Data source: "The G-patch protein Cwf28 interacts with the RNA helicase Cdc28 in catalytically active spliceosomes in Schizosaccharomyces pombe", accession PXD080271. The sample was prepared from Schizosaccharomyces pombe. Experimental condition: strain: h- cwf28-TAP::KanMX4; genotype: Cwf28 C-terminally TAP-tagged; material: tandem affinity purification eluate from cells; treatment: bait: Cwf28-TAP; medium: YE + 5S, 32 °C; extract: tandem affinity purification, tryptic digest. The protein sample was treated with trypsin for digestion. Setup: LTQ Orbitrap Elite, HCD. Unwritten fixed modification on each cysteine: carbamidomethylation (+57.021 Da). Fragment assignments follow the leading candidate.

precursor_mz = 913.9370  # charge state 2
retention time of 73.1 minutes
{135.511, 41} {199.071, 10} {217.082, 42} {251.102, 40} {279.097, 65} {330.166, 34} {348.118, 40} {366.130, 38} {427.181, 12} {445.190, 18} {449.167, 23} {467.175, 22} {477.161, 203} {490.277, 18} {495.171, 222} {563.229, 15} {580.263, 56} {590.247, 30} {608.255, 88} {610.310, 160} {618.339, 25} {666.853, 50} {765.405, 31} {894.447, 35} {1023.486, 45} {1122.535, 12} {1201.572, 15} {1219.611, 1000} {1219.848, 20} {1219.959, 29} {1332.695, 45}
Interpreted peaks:
  199.071 int. SE-H2O
  217.082 int. SE
  251.102 a2
  279.097 b2
  330.166 int. SEI
  348.118 b3-H2O
  366.130 b3
  467.175 a4
  477.161 b4-H2O
  490.277 y4
  495.171 b4
  580.263 a5
  590.247 b5-H2O
  608.255 b5
  610.310 y11^2+
  618.339 y6
  666.853 y12^2+
  765.405 y7
  894.447 y8
  1023.486 y9
  1219.611 y11
  1332.695 y12
Sequences that fit: {"DYSEIPVEEFGAAMLR": "99%"}
Modified residues: none
Mass error: +2.1 ppm
Share of listed intensity explained: 93%
Protein: Pre-mRNA-splicing factor cwf28 (cwf28, O43031)
Position in protein: 187-202
Species: Schizosaccharomyces pombe
Measured neutral mass: 1825.859 Da
Residues the ladder does not order: D1-Y2, P6-V7, G11-A12, A13-R16